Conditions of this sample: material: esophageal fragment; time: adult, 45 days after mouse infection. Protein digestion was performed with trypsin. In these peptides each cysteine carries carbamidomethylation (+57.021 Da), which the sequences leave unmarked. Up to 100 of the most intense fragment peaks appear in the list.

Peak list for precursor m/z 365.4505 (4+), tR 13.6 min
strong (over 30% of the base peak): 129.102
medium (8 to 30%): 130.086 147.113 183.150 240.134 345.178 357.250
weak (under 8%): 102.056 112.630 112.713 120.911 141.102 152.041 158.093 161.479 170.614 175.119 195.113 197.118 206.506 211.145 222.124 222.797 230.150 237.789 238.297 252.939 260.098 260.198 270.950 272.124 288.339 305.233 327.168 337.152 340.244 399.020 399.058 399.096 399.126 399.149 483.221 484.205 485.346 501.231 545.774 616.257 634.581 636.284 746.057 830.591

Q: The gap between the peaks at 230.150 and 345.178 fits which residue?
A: A difference of 115.028 is observed; it matches aspartate (D), residue mass 115.027.

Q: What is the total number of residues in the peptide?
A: 12 residues long.

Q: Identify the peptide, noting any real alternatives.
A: TKDQKEDEKPIK
Confidence: almost certain

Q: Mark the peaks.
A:
102.056: Imm-E
129.102: y1-H2O+
130.086: y1-NH3+
147.113: y1+
170.614: y3-NH3++
230.150: b2+
260.198: y2+
327.168: b3-H2O+
345.178: b3+
357.250: y3+
485.346: y4+
501.231: internal-DQKE

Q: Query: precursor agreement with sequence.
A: Calc. m/z 365.4504, error +0.2 ppm.

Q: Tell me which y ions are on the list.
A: y1, y2, y3 and y4.